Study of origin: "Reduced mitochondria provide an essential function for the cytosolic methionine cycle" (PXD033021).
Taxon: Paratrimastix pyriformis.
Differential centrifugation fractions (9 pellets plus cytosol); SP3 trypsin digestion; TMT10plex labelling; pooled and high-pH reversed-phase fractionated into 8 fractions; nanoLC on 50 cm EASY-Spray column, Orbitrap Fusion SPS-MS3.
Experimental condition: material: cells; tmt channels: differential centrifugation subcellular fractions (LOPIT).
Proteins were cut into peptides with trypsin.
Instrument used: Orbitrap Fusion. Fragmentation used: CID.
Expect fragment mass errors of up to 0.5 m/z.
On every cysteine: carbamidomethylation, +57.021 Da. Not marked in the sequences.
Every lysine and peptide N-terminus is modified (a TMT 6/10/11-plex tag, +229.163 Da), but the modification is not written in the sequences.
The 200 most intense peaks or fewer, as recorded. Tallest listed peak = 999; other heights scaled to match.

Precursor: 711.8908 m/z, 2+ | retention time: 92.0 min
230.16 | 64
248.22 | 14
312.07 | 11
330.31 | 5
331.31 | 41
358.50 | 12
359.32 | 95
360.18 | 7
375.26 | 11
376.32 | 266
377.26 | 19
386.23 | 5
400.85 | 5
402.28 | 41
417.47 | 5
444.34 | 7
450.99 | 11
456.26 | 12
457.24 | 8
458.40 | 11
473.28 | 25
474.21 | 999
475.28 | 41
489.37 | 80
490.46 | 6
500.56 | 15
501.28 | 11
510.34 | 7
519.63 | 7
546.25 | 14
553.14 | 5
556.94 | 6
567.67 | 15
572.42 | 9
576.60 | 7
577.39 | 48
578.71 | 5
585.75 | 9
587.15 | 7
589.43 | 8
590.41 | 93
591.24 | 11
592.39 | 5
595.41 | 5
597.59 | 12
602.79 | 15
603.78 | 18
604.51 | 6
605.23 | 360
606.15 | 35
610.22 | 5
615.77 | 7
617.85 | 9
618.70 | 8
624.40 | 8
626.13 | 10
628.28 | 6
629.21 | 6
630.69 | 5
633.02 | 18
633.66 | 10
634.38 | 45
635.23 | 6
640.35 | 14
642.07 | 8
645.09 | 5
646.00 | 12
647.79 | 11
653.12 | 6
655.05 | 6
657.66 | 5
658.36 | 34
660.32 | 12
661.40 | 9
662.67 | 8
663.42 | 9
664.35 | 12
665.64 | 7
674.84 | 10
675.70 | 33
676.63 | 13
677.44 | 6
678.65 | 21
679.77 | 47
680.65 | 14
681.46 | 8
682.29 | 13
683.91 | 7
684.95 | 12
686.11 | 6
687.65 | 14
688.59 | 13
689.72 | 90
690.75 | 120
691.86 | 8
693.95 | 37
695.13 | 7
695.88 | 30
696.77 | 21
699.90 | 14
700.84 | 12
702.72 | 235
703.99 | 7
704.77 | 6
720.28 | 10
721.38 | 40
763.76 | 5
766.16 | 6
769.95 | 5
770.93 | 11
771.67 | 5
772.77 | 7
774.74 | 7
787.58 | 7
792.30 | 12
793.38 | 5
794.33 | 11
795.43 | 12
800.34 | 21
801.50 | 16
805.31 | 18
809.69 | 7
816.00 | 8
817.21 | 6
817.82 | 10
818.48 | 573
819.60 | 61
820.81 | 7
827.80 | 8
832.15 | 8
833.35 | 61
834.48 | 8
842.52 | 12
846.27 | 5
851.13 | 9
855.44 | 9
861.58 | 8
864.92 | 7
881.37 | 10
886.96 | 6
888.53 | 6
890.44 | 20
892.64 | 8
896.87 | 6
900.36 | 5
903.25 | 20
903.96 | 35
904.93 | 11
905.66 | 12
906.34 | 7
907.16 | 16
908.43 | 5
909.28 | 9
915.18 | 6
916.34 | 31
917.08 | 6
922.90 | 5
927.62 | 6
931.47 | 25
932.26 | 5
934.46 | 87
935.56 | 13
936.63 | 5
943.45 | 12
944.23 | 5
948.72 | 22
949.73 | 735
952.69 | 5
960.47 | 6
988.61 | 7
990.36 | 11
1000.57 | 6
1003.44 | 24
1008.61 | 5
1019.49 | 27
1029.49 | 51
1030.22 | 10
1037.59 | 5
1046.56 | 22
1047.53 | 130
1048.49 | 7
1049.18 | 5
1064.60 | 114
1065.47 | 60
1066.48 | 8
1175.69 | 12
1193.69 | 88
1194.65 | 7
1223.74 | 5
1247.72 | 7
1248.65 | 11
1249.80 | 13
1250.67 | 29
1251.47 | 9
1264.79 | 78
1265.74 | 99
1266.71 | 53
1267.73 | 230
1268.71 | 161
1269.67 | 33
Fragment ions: 376.32 -> y1 +K; 489.37 -> y2 +I; 590.41 -> y3 +T; 721.38 -> y4 +M; 818.48 -> y5 +P; 949.73 -> y6 +M; 1064.60 -> y7 +D; 474.21 -> b2 +ED; 605.23 -> b3 +M; 833.35 -> b5 +PM; 934.46 -> b6 +T; 1047.53 -> b7 +I; 931.47 -> y6-H2O; 1046.56 -> y7-H2O; 916.34 -> b6-H2O; 1029.49 -> b7-H2O; 331.31 -> a1; 577.39 -> a3; 1019.49 -> a7; 359.32 -> b1 or y1-NH3; 702.72 -> p-H2O(2+); 377.26 -> y1+i; 490.46 -> y2+i; 591.24 -> y3+i; 606.15 -> b3+i; 819.60 -> y5+i; 834.48 -> b5+i; 935.56 -> b6+i; 1048.49 -> b7+i; 1065.47 -> y7+i
Suggested sequence: EDMPMTIK 0.99
Modifications: only the fixed ones
Explained intensity: 61%
Bonds covered: 7 of 7
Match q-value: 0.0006
Species: Paratrimastix pyriformis
Precursor neutral mass: 1421.767 Da
Order not shown by the fragments: none